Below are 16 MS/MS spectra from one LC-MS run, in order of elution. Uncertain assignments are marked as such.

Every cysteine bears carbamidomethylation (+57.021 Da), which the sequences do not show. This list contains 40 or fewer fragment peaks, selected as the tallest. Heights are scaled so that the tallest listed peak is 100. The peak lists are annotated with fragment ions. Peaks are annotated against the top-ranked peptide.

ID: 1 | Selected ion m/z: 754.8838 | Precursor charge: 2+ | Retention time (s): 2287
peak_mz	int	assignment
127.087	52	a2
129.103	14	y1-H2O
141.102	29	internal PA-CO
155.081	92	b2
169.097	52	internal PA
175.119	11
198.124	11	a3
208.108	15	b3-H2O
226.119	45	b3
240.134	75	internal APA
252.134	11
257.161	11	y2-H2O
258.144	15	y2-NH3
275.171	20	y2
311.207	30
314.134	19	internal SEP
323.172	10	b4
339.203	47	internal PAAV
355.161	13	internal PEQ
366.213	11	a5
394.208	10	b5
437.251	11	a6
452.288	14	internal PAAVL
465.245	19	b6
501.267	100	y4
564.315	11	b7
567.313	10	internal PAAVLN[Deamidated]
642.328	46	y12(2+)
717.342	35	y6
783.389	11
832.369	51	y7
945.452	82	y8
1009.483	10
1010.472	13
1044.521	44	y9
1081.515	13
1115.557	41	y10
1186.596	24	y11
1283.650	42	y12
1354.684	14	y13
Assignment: GPAPAAVLN[Deamidated]SEPEQK
Estimated probability: 0.99
Alternatives: none
Chemical formula: C65H105N17O24; Bond coverage: 10 of 14

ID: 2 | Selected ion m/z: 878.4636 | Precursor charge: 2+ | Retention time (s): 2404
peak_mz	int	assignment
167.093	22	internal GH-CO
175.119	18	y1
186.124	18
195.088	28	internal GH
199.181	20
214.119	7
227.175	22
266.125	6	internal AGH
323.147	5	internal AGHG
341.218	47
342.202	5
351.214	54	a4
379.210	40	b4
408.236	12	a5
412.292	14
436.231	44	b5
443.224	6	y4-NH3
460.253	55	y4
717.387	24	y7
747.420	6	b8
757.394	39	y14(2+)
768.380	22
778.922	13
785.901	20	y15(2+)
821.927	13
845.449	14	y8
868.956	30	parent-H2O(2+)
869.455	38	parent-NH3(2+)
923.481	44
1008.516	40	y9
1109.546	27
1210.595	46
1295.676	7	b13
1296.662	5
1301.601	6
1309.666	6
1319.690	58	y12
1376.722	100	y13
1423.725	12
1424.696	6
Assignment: IAGHGPTLYQSGLPSTR with an M+1 precursor
Estimated probability: 0.99
Alternatives: none
Chemical formula: C77H123N23O24; Bond coverage: 9 of 16

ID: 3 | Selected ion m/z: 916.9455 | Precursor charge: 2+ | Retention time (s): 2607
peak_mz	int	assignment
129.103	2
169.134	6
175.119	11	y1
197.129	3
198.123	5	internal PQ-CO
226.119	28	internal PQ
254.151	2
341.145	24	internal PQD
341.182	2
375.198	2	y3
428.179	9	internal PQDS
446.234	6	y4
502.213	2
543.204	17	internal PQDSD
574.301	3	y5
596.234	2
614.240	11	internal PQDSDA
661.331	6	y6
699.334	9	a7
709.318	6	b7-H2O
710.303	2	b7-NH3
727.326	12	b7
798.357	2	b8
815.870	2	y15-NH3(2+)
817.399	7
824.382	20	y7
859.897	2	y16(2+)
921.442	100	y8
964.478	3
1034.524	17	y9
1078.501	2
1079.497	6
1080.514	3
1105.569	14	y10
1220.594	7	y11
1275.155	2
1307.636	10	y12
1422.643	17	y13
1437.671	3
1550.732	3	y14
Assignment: LAPQDSDALPYSQAAER with an M+1 precursor
Estimated probability: 0.99
Alternatives: none
Chemical formula: C78H122N22O29; Bond coverage: 14 of 16

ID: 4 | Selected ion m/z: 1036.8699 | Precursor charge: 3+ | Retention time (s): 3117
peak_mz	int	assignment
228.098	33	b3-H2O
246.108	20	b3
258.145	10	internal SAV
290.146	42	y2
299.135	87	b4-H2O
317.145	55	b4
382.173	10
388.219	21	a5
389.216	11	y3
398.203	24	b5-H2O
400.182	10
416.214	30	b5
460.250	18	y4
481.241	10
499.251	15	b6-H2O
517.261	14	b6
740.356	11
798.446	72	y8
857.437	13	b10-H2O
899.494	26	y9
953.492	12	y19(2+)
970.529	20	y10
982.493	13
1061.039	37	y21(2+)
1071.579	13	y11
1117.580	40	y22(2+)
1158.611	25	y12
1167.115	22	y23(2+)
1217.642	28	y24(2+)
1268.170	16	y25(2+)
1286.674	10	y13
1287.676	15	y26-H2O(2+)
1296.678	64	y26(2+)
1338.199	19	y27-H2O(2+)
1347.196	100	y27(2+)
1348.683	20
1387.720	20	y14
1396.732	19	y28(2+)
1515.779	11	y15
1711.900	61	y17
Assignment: SASAVTGTTVISQGHPVQTQSTATPAGLAVN[Deamidated]R
Estimated probability: 0.99
Alternatives: none
Chemical formula: C130H218N40O48; Bond coverage: 22 of 31

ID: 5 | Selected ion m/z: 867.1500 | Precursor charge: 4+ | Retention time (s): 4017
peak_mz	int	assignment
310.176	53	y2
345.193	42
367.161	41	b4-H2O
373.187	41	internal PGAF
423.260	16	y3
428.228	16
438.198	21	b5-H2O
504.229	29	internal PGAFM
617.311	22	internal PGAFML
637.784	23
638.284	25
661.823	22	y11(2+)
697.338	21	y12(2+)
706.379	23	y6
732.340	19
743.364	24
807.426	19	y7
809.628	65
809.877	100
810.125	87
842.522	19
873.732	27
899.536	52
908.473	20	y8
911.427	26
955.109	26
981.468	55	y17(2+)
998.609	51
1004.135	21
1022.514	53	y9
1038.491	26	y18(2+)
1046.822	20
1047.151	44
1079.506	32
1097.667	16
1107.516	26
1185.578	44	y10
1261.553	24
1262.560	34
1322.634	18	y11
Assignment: ETPGAFMLNQYHNPDNIEAHYNTTGPEIYK with an M+1 precursor
Estimated probability: 0.35
Alternatives: ETPGAFMLN[Deamidated]QYHNPDNIEAHYNTTGPEIYK, probability 0.35; ETPGAFMLNQYHN[Deamidated]PDNIEAHYNTTGPEIYK, probability 0.15

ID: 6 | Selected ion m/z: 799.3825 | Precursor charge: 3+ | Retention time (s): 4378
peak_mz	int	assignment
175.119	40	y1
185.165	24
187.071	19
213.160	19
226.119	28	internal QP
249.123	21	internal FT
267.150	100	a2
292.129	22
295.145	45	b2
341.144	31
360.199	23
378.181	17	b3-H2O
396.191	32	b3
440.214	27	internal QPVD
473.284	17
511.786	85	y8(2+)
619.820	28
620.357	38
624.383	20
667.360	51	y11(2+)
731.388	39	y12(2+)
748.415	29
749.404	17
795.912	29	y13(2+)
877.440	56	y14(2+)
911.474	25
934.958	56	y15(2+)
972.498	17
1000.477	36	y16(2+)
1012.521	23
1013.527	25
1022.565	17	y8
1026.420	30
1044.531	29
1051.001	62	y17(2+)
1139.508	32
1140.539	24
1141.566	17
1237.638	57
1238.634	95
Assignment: FFTMDYEQPVDHLRPWGTR with an M+1 precursor
Estimated probability: 0.99
Alternatives: none
Chemical formula: C110H155N29O30S; Bond coverage: 9 of 18

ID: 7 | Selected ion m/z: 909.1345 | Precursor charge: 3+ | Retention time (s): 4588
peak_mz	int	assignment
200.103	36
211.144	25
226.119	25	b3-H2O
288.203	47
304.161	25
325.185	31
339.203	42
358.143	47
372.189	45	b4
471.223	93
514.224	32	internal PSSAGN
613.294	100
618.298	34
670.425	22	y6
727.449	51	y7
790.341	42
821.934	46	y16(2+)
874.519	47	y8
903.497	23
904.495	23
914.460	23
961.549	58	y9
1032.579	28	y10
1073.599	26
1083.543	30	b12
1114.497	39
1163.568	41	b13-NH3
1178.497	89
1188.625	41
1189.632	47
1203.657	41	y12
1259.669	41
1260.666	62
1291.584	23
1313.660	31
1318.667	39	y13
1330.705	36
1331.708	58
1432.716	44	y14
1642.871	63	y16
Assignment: ATAQVPSSAGNVPINN[Deamidated]GNASFGPITLAR
Estimated probability: 0.85
Alternatives: none
Chemical formula: C117H189N35O40; Bond coverage: 10 of 27

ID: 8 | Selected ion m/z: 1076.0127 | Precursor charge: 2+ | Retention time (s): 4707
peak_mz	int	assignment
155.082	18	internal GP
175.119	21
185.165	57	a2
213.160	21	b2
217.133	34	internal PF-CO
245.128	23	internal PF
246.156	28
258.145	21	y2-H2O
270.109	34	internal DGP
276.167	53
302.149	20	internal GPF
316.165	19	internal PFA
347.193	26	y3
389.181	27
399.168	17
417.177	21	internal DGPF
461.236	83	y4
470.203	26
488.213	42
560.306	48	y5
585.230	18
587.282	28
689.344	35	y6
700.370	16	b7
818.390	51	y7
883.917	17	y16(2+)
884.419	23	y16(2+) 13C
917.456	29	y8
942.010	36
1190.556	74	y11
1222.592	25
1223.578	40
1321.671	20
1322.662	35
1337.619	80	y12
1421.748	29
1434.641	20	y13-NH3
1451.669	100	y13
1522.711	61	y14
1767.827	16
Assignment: VIDGPFANFN[Deamidated]GTVEEVNAEK
Estimated probability: 0.90
Alternatives: none
Chemical formula: C95H143N23O34; Bond coverage: 12 of 19

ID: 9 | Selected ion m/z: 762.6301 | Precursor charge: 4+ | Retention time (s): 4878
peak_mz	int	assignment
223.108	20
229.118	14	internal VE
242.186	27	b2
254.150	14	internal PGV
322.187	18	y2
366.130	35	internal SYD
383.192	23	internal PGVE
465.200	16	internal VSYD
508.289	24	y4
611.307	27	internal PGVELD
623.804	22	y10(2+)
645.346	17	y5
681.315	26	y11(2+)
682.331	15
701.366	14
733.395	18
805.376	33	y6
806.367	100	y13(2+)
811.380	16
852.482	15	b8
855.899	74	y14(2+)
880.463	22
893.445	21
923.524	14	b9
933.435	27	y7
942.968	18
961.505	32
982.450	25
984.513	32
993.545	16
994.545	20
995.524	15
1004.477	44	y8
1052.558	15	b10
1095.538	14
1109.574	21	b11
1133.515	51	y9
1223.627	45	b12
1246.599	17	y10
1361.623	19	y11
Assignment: KIPGVELDAEGNIVSYDIEAQCHSVFR with an M+1 precursor
Estimated probability: 0.99
Alternatives: none
Chemical formula: C133H208N36O44S; Bond coverage: 17 of 26

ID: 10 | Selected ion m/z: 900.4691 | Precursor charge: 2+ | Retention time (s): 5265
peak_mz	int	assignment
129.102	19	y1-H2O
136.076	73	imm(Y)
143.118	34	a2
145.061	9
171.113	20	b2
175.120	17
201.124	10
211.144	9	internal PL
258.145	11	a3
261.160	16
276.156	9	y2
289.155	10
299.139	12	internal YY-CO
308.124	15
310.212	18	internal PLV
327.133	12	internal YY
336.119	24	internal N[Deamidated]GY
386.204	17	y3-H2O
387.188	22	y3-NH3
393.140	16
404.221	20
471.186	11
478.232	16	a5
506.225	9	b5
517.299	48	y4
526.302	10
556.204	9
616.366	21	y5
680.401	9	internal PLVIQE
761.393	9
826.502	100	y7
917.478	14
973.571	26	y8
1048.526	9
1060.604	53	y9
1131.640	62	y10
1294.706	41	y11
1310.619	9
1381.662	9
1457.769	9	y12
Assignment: GLN[Deamidated]GYYASFPLVIQEK
Estimated probability: 0.50
Alternatives: GLN[Deamidated]GYYASFPLVLQEK, probability 0.50

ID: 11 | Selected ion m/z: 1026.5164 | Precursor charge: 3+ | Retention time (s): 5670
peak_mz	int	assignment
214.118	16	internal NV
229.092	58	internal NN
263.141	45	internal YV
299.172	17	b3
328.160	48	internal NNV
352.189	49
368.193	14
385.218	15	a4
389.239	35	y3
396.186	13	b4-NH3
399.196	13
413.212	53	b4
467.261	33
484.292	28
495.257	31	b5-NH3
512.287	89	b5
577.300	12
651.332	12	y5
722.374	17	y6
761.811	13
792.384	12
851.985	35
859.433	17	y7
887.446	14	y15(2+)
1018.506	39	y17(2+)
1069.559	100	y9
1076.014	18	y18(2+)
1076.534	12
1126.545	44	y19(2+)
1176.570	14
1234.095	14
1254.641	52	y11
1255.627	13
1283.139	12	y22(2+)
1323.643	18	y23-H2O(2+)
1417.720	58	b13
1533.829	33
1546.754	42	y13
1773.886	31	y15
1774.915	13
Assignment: AINNVVDVTN[Deamidated]YVNLEYGQPLHAFDLEK with an M+1 precursor
Estimated probability: 0.90
Alternatives: none
Chemical formula: C139H210N34O45; Bond coverage: 15 of 26

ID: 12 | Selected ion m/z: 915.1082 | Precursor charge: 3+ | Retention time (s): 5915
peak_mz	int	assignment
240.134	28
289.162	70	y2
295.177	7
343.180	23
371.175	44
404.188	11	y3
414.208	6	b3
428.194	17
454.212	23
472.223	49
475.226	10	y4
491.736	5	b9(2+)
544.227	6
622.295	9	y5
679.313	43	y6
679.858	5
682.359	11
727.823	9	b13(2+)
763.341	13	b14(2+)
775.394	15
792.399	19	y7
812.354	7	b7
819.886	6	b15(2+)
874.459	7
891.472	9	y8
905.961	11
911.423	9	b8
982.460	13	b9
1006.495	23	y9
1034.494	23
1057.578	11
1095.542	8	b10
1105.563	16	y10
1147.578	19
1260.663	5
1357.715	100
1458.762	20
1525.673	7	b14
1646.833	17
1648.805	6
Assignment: ERQPGEDVALEDDALVDVLGFAN[Deamidated]NR
Estimated probability: 0.98
Alternatives: none
Chemical formula: C116H183N33O44; Bond coverage: 16 of 24

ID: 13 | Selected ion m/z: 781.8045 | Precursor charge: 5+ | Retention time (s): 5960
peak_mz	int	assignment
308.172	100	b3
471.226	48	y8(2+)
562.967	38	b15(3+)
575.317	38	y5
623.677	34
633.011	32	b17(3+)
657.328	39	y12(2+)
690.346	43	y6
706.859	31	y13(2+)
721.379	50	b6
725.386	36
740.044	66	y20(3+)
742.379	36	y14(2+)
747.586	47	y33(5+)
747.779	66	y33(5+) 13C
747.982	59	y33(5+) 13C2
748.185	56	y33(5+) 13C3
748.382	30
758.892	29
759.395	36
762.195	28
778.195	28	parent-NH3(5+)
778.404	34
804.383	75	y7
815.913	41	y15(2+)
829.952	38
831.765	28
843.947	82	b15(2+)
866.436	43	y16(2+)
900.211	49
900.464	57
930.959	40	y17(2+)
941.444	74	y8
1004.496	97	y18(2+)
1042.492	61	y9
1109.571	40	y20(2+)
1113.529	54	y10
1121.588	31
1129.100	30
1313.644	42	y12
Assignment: VAHWNIKGPQFASLHPLFETFAVSLATHNDSIAER with an M+1 precursor
Estimated probability: 0.90
Alternatives: none
Chemical formula: C179H267N49O50; Bond coverage: 17 of 34

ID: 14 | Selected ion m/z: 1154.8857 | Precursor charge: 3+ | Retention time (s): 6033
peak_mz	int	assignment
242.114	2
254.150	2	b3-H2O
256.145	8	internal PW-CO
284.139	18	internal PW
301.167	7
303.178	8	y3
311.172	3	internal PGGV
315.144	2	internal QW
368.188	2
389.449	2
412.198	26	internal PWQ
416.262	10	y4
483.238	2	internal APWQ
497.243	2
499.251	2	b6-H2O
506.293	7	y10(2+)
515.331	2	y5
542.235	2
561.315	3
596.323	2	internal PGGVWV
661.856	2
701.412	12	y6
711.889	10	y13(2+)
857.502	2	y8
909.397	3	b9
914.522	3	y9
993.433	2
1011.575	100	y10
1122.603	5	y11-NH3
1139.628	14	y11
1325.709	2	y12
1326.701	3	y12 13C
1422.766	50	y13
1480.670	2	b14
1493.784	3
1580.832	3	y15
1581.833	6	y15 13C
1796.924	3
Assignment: GTLSSAN[Deamidated]NYTVENQWGGTSAPWQPGGVWVLGAR with an M+1 precursor
Estimated probability: 0.45
Alternatives: GTLSSANN[Deamidated]YTVENQWGGTSAPWQPGGVWVLGAR with an M+1 precursor, probability 0.40

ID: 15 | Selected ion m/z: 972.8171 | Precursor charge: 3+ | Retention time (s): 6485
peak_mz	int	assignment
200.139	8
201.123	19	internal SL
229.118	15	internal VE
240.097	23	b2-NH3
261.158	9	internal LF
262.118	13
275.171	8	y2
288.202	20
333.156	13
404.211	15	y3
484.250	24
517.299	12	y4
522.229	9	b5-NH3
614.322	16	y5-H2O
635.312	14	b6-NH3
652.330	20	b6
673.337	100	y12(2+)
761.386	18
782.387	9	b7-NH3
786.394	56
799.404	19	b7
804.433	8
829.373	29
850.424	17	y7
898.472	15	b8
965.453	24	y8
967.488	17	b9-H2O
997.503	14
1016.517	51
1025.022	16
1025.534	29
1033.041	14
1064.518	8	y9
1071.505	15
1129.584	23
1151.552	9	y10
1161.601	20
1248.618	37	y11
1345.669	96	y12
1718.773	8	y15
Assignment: QQANPLFVSLVEEDPPSVDFADIEQK with an M+1 precursor
Estimated probability: 0.99
Alternatives: none
Chemical formula: C130H199N31O45; Bond coverage: 13 of 25

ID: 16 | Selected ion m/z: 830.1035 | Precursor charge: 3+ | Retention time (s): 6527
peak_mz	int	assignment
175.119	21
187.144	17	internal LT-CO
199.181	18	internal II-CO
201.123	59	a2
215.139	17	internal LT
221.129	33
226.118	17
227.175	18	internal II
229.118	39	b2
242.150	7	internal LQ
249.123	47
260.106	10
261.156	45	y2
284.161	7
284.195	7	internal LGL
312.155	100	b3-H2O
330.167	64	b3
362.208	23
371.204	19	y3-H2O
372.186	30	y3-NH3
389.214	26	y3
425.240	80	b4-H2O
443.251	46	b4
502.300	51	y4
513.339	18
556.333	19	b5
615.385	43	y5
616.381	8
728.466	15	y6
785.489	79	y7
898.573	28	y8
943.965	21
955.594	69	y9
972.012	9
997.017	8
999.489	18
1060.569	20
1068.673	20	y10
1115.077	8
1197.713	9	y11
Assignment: DLTIISN[Deamidated]NCGTTELGLGILLQNK
Estimated probability: 0.45
Alternatives: DLTIISNN[Deamidated]CGTTELGLGILLQNK, probability 0.40

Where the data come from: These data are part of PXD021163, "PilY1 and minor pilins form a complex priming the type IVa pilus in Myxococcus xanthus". The sample under study is from Myxococcus xanthus DK 1622. Experimental condition: strain: DK1622 derivative. Digestion enzyme: trypsin. Measurements were performed with Q Exactive as the instrument.